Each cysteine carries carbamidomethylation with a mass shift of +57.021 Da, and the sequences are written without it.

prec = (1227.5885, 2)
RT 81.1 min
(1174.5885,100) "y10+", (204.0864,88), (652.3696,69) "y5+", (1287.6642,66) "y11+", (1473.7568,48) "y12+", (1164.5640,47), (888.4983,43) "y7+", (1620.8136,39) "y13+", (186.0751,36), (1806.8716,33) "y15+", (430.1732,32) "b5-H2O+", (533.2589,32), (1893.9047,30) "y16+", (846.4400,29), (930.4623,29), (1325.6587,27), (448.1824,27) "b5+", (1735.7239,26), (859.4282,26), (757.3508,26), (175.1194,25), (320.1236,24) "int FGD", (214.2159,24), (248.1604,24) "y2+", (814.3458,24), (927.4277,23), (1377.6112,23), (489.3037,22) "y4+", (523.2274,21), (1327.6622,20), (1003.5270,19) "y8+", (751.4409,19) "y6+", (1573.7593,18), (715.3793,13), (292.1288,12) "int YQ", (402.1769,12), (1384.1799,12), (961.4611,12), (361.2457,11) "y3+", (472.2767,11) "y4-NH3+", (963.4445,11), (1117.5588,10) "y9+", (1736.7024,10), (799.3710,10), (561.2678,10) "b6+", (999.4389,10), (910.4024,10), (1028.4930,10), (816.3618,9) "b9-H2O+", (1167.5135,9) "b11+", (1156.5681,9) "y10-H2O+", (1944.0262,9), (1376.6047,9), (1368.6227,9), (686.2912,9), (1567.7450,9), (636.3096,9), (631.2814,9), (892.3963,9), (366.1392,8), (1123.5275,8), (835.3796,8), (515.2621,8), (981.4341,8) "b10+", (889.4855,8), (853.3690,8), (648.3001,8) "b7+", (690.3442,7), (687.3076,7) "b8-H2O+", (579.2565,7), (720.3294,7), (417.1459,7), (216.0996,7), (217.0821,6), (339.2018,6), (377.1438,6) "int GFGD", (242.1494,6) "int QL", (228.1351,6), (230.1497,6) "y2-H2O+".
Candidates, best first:
* AGFGDLSGEFWLGNDHVYQLTK | 99%
Elemental formula: C113H160N28O34 | Intensity explained: 47% | Cleavages seen: 15 of 21 | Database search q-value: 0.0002 | Neutral mass: 2453.162 Da

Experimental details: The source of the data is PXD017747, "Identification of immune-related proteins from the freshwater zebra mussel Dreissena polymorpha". Organism: Dreissena polymorpha. Proteins were proteolysed with trypsin. The mass spectrometer was Q Exactive HF.